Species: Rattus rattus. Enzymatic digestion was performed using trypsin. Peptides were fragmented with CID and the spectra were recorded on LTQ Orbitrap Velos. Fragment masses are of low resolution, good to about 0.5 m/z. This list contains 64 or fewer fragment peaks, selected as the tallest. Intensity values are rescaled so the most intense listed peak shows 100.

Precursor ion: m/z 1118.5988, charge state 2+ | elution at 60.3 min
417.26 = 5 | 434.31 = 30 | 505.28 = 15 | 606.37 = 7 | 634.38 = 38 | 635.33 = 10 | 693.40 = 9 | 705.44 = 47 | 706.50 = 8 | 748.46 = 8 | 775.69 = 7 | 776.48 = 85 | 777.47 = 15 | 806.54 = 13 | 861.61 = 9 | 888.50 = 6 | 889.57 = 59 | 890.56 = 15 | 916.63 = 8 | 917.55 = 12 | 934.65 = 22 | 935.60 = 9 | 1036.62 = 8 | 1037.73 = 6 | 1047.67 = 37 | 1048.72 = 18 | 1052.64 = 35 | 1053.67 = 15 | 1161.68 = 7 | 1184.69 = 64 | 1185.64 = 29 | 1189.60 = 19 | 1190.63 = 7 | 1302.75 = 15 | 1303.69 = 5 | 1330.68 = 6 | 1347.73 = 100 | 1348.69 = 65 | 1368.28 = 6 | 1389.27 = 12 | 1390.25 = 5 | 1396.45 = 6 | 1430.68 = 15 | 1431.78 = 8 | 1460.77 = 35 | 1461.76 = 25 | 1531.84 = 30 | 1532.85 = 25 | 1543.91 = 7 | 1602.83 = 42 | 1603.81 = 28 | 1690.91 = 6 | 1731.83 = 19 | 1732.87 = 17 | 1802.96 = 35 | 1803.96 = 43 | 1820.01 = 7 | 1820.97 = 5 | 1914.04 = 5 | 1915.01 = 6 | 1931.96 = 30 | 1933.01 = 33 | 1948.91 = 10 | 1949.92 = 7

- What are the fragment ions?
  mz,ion
417.26,y3
693.40,y5
806.54,y6
934.65,y7
1047.67,y8
1184.69,y9
1347.73,y10
1460.77,y11
1531.84,y12
1602.83,y13
1731.83,y14
1802.96,y15
434.31,b1
505.28,b2
634.38,b3
705.44,b4
776.48,b5
889.57,b6
1052.64,b7
1189.60,b8
1302.75,b9
1430.68,b10
1543.91,b11
1690.91,b12
1820.01,b13
1948.91,b14
916.63,y7-H2O
917.55,y7-NH3
1330.68,y10-NH3
606.37,a3
748.46,a5
861.61,a6
1161.68,a8
635.33,b3 iso1
706.50,b4 iso1
777.47,b5 iso1
890.56,b6 iso1
935.60,y7 iso1
1048.72,y8 iso1
1053.67,b7 iso1
1185.64,y9 iso1
1190.63,b8 iso1
1303.69,b9 iso1
1348.69,y10 iso1
1431.78,b10 iso1
1461.76,y11 iso1
1532.85,y12 iso1
1603.81,y13 iso1
1732.87,y14 iso1
1803.96,y15 iso1
1820.97,b13 iso1
1949.92,b14 iso1

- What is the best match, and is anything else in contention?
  {"[+304.2054]-EAEAAIYHLQLFEELR": "99%"}

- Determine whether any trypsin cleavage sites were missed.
  Missed sites: 0.

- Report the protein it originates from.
  Pyruvate kinase (A0ABK0LH17, Rattus norvegicus), residues 384 to 399; it is shared, with other genes numbering 3.